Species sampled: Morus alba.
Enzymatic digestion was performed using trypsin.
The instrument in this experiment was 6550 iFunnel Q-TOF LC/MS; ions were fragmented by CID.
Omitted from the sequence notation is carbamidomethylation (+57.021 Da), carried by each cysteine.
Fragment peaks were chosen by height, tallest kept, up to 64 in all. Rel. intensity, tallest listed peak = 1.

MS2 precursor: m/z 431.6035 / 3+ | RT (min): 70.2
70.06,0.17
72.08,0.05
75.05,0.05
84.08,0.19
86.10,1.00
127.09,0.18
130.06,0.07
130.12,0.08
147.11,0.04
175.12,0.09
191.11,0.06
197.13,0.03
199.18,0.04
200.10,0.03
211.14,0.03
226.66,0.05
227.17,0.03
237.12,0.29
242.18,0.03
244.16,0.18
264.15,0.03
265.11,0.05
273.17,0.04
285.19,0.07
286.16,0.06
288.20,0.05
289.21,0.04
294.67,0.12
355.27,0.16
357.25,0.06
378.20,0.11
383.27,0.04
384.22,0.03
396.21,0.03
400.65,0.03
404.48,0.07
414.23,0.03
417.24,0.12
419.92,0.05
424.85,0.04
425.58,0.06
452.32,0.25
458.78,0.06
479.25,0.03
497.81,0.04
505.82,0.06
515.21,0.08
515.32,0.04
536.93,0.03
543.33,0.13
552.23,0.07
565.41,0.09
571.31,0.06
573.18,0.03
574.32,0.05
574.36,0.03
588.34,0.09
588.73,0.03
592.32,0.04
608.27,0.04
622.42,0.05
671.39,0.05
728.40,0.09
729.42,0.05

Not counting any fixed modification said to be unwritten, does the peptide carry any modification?
No reportable modification.

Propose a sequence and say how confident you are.
KIIPLGQWLPK - high

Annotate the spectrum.
y1 (147.11); y2 (244.16); y3 (357.25); y4 (543.33); y5 (671.39); y6 (728.40); b3 (355.27); b4 (452.32); b4²⁺ (226.66); b5 (565.41); b6 (622.42); internal II (227.17); P immonium (70.06); K-NH3 immonium (84.08); L/I immonium (86.10)